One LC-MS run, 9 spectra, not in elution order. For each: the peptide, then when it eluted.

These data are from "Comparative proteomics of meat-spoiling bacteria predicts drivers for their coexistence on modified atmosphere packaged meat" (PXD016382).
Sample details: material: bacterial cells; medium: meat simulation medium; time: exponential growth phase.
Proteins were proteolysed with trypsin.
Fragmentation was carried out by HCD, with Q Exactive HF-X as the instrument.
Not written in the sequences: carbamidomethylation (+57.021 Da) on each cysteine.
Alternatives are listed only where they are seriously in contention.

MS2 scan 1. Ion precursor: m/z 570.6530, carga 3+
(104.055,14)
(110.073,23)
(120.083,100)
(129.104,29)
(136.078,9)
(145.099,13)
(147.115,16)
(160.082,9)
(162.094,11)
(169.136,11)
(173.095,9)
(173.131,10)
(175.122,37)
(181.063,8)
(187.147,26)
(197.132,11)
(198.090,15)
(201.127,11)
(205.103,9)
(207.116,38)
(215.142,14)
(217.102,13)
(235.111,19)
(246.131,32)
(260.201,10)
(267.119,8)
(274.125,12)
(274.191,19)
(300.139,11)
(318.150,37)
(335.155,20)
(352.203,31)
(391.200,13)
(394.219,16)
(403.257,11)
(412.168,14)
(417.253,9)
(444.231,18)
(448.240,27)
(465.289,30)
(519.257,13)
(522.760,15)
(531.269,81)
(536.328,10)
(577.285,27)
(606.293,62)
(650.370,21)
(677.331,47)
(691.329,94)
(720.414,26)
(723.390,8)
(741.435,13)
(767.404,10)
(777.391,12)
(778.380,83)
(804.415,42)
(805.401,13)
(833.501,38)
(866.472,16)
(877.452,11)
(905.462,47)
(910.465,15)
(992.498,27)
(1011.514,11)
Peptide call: LTHIPTGLVTASQSER (0.99)
Matched peaks: 110.073 H immonium | 175.122 y1 | 187.147 a2 | 197.132 b2-H2O | 215.142 b2 | 352.203 b3 | 391.200 y3 | 417.253 b8++ | 465.289 b4 | 519.257 y4 | 606.293 y5 | 677.331 y6 | 720.414 b7 | 778.380 y7 | 833.501 b8 | 877.452 y8
Likely co-fragmented peptide: FSTLNEICR (2+), giving 235.111 b2 | 335.155 y2 | 448.240 y3 | 577.285 y4 | 691.329 y5 | 804.415 y6 | 905.462 y7 | 992.498 y8
Elution time: 41.7 minutes

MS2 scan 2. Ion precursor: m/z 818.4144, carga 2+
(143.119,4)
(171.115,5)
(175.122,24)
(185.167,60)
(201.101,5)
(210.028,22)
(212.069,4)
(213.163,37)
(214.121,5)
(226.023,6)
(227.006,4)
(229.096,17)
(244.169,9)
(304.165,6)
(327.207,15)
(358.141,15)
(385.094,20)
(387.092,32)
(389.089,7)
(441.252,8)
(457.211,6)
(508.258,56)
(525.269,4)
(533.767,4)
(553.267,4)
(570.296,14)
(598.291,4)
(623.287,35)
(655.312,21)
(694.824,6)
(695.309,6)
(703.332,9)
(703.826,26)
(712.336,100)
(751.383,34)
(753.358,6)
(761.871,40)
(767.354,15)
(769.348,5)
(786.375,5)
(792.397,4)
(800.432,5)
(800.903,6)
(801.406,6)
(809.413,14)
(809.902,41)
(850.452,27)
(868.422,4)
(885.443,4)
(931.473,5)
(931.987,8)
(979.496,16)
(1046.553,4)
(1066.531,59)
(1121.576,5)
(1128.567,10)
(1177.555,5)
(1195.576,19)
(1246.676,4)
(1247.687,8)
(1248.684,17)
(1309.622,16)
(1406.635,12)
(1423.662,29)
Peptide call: IVNNESEVKDGFER (0.99)
Matched peaks: 175.122 y1 | 185.167 a2 | 201.101 internal-NN-CO | 213.163 b2 | 214.121 internal-VN | 229.096 internal-NN | 304.165 y2 | 327.207 b3 | 358.141 internal-NNE | 441.252 b4 | 457.211 internal-VNNE | 508.258 y4 | 533.767 y9++ | 553.267 b5-NH3 | 570.296 b5 | 598.291 y10++ | 623.287 y5 | 655.312 y11++ | 703.332 y12-H2O++ | 703.826 y12-NH3++ | 712.336 y12++ | 751.383 y6 | 753.358 y13-NH3++ | 761.871 y13++ | 769.348 b7-NH3 | 786.375 b7 | 809.413 precursor-H2O++ | 809.902 precursor-NH3++ | 850.452 y7 | 868.422 b8-NH3 | 885.443 b8 | 979.496 y8 | 1066.531 y9 | 1128.567 b10 | 1177.555 y10-H2O | 1195.576 y10 | 1309.622 y11 | 1406.635 y12-NH3 | 1423.662 y12
Elution time: 33.5 minutes

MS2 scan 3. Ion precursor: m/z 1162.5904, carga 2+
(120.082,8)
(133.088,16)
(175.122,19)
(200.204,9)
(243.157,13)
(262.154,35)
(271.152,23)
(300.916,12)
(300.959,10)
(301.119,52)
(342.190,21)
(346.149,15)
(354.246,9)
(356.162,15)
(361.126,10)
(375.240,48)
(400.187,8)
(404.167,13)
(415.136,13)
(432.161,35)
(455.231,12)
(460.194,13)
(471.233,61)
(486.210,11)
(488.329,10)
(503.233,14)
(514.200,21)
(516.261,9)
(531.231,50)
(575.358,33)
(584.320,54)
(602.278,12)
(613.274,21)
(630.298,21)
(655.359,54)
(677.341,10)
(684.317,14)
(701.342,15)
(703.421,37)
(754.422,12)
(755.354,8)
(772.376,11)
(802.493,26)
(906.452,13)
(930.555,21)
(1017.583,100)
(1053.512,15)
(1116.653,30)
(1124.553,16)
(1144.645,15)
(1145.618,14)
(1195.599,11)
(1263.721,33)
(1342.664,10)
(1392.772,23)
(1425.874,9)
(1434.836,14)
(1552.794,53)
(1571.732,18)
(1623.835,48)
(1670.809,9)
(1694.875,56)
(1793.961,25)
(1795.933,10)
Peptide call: ANDMVVAACEFVSQVQSIISR (0.98)
Matched peaks: 120.082 F immonium | 175.122 y1 | 262.154 y2 | 301.119 b3 | 346.149 internal-DMV | 375.240 y3 | 404.167 a4 | 415.136 b4-NH3 | 432.161 b4 | 460.194 internal-NDMV | 488.329 y4 | 503.233 a5 | 514.200 b5-NH3 | 531.231 b5 | 575.358 y5 | 613.274 b6-NH3 | 630.298 b6 | 684.317 b7-NH3 | 701.342 b7 | 703.421 y6 | 755.354 b8-NH3 | 772.376 b8 | 802.493 y7 | 930.555 y8 | 1017.583 y9 | 1116.653 y10 | 1263.721 y11 | 1392.772 y12 | 1552.794 y13 | 1623.835 y14 | 1694.875 y15 | 1793.961 y16
Elution time: 69.3 minutes

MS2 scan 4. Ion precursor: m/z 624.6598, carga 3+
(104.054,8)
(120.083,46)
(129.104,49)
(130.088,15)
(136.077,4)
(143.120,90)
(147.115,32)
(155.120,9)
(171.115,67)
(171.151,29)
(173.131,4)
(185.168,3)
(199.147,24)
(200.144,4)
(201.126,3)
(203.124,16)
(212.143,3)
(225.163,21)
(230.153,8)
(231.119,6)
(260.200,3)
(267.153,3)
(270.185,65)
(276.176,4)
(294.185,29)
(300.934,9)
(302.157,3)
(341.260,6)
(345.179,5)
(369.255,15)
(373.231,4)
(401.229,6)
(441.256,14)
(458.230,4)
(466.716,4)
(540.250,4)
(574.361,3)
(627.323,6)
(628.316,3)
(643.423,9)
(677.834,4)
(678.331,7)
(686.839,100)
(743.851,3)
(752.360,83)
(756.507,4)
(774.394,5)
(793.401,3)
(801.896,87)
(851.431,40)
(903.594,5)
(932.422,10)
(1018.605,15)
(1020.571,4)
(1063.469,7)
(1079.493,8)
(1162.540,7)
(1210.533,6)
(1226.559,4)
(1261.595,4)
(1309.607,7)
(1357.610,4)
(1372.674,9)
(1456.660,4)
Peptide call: GLVVMPSREEFGEFFK (0.99)
Matched peaks: 104.054 M immonium | 120.083 F immonium | 129.104 y1-H2O | 130.088 y1-NH3 | 143.120 a2 | 147.115 y1 | 171.115 b2 | 171.151 internal-VV-CO | 199.147 internal-VV | 203.124 internal-VM-CO | 231.119 internal-VM | 270.185 b3 | 276.176 y2-H2O | 294.185 y2 | 341.260 a4 | 369.255 b4 | 441.256 y3 | 627.323 y5 | 677.834 y11-H2O++ | 678.331 y11-NH3++ | 686.839 y11++ | 743.851 y12-NH3++ | 752.360 y12++ | 774.394 y6 | 801.896 y13++ | 851.431 y14++ | 1372.674 y11
Elution time: 57.1 minutes

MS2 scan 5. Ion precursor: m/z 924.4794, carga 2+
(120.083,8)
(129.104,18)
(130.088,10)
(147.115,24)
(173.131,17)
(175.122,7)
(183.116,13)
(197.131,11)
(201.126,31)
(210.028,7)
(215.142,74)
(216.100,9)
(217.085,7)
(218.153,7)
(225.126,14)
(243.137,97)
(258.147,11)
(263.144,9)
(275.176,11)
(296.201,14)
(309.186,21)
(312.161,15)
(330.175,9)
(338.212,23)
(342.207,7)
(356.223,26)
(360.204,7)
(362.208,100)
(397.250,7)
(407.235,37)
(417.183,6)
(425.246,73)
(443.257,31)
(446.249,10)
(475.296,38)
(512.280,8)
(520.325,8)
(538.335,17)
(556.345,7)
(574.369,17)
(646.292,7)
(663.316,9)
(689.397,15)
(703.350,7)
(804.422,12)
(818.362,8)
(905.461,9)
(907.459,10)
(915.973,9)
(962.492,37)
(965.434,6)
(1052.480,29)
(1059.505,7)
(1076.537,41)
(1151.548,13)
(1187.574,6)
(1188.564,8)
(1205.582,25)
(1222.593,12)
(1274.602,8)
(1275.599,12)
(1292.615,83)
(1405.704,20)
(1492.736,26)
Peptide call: EILSLSENGTDDVISQK (0.99)
Matched peaks: 129.104 y1-H2O | 130.088 y1-NH3 | 147.115 y1 | 173.131 internal-LS-CO | 183.116 internal-LS-H2O | 201.126 internal-LS | 215.142 a2 | 216.100 internal-SQ | 217.085 internal-SE | 225.126 b2-H2O | 243.137 b2 | 258.147 y2-NH3 | 275.176 y2 | 338.212 b3-H2O | 356.223 b3 | 362.208 y3 | 425.246 b4-H2O | 443.257 b4 | 475.296 y4 | 538.335 b5-H2O | 556.345 b5 | 574.369 y5 | 689.397 y6 | 703.350 y13++ | 804.422 y7 | 915.973 precursor-NH3++ | 962.492 y9 | 1059.505 y10-NH3 | 1076.537 y10 | 1187.574 y11-H2O | 1188.564 y11-NH3 | 1205.582 y11 | 1274.602 y12-H2O | 1275.599 y12-NH3 | 1292.615 y12 | 1405.704 y13 | 1492.736 y14
Elution time: 49.2 minutes

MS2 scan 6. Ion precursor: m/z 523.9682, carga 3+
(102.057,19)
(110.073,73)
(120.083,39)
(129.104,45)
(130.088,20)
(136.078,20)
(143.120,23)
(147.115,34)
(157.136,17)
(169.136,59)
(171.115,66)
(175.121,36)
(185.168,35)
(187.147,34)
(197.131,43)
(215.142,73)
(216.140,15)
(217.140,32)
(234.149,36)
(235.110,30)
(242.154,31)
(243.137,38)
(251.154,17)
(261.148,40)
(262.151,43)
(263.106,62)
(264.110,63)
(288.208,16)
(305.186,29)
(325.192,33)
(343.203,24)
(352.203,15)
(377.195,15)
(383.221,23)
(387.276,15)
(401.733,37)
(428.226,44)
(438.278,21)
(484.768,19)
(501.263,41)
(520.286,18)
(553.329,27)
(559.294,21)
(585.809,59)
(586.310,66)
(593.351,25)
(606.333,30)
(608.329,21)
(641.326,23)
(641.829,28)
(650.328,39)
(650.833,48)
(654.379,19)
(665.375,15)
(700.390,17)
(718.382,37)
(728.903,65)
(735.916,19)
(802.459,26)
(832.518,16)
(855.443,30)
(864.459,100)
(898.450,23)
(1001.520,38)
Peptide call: IGALTIHPEAYVASK (0.99)
Matched peaks: 102.057 E immonium | 110.073 H immonium | 129.104 y1-H2O | 130.088 y1-NH3 | 136.078 Y immonium | 143.120 a2 | 147.115 y1 | 171.115 b2 | 216.140 y2-H2O | 234.149 y2 | 242.154 b3 | 305.186 y3 | 343.203 internal-GALT | 352.203 internal-TIH | 438.278 b5-H2O | 501.263 y9++ | 608.329 y11++ | 700.390 y13++ | 728.903 y14++ | 864.459 y8 | 1001.520 y9
Elution time: 45.0 minutes

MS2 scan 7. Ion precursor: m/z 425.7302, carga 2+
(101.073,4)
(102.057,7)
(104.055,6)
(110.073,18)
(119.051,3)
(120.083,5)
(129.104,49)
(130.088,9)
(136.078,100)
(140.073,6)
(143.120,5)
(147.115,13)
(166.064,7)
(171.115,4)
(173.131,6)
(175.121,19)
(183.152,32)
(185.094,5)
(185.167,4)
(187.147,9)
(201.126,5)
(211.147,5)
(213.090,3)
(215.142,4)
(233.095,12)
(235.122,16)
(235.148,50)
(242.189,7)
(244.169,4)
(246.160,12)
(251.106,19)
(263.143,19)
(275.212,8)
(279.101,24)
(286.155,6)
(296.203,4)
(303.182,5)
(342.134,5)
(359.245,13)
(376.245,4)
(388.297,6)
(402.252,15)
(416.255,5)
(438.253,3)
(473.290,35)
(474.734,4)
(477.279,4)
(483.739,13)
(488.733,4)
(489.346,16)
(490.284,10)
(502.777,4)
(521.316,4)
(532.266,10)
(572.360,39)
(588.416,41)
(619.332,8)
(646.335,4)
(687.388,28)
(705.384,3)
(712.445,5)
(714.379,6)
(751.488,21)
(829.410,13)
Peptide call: YDVAVQR (0.99)
Matched peaks: 101.073 Q immonium | 136.078 Y immonium | 175.121 y1 | 251.106 a2 | 279.101 b2 | 286.155 y2-NH3 | 303.182 y2 | 402.252 y3 | 473.290 y4 | 572.360 y5 | 687.388 y6
Elution time: 30.8 minutes

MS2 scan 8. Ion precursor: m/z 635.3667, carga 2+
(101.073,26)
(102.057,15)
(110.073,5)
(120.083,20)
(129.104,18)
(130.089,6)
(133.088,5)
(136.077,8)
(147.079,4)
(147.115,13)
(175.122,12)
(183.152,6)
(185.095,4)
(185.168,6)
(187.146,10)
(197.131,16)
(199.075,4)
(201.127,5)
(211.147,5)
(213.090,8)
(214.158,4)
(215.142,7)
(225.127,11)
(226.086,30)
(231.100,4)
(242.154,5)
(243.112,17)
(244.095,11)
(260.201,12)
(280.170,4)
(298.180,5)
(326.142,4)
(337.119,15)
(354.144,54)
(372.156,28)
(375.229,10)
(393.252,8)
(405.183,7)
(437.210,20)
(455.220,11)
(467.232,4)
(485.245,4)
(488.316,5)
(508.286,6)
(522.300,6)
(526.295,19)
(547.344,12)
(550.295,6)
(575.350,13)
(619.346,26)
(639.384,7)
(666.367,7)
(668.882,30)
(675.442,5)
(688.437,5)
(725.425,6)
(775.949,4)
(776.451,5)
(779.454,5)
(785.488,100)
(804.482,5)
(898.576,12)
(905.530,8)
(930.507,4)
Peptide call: ENQLPLSIDLK (0.99)
Matched peaks: 101.073 Q immonium | 102.057 a1 | 129.104 y1-H2O | 130.089 y1-NH3 | 147.115 y1 | 183.152 internal-LP-CO | 201.127 internal-LS | 211.147 internal-LP | 214.158 internal-QL-CO | 226.086 b2-H2O | 242.154 internal-QL | 243.112 internal-NQ | 244.095 b2 | 260.201 y2 | 280.170 internal-PLS-H2O | 298.180 internal-PLS | 354.144 b3-H2O | 372.156 b3 | 375.229 y3 | 393.252 y7++ | 467.232 b4-H2O | 485.245 b4 | 488.316 y4 | 526.295 internal-PLSID | 575.350 y5 | 639.384 internal-PLSIDL | 688.437 y6 | 785.488 y7 | 898.576 y8
Elution time: 53.8 minutes

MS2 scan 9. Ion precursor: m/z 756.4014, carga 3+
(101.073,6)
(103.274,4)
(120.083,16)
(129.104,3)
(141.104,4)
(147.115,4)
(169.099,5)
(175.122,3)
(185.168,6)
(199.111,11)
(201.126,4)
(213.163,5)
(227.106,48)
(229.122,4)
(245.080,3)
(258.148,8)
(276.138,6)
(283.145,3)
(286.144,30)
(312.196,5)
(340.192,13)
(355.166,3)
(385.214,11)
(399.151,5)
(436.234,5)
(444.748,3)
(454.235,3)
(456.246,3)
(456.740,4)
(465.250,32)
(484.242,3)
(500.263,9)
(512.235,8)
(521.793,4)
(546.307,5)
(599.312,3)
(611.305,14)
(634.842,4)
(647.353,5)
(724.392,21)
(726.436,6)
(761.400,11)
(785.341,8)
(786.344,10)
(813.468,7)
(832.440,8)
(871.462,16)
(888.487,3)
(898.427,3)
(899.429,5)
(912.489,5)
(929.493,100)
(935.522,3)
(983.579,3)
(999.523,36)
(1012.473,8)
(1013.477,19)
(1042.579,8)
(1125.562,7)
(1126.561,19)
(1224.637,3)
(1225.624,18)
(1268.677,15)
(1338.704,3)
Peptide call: M[Oxidation]NHIVLFQPEIPANTGNISR (0.99)
Matched peaks: 101.073 Q immonium | 120.083 F immonium | 141.104 internal-PA-CO | 169.099 internal-PA | 175.122 y1 | 185.168 internal-IV-CO | 199.111 internal-PE-CO | 201.126 internal-IS | 213.163 internal-IV | 227.106 internal-PE | 276.138 internal-FQ | 283.145 internal-PAN | 340.192 internal-PEI | 355.166 internal-QPE | 399.151 b3 | 436.234 b7++ | 456.246 y9-H2O++ | 456.740 y9-NH3++ | 465.250 y9++ | 484.242 a4 | 500.263 b8++ | 512.235 b4 | 521.793 y10++ | 546.307 y5 | 611.305 b5 | 634.842 y12++ | 647.353 y6 | 724.392 b6 | 761.400 y7 | 832.440 y8 | 871.462 b7 | 929.493 y9 | 935.522 b8-CH4SO | 999.523 b8 | 1042.579 y10 | 1225.624 b10 | 1268.677 y12 | 1338.704 b11
Likely co-fragmented peptide: DGIVLNLSDESGYK (2+), giving 147.115 y1 | 286.144 b3 | 385.214 b4 | 454.235 y4 | 785.341 y7 | 898.427 y8 | 1012.473 y9 | 1125.562 y10
Elution time: 51.3 minutes